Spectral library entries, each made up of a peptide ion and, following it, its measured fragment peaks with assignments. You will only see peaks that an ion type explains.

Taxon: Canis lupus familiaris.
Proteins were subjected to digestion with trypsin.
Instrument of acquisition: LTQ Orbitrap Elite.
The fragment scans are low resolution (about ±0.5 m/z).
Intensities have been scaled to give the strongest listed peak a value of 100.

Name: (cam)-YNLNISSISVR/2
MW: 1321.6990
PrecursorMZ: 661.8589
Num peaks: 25
193.0 6 a1+
335.1 46 b2+
361.2 31 y3+
420.2 4 a3+
448.1 32 b3+
449.3 6 b3+ M+1
474.4 7 y4+
545.3 18 b4-NH3+
561.4 24 y5+
562.2 35 b4+
630.3 7 y6-H2O+
648.3 97 y6+
649.3 10 y6+ M+1
675.3 36 b5+
676.3 6 b5+ M+1
745.5 8 b6-NH3+
761.4 27 y7+
762.3 8 b6+
858.4 7 y8-NH3+
875.5 100 y8+
876.6 5 y8+ M+1
944.5 17 b8-H2O+
988.5 67 y9+
989.7 9 y9+ M+1
1102.6 7 y10+
Match confidence: good, 85%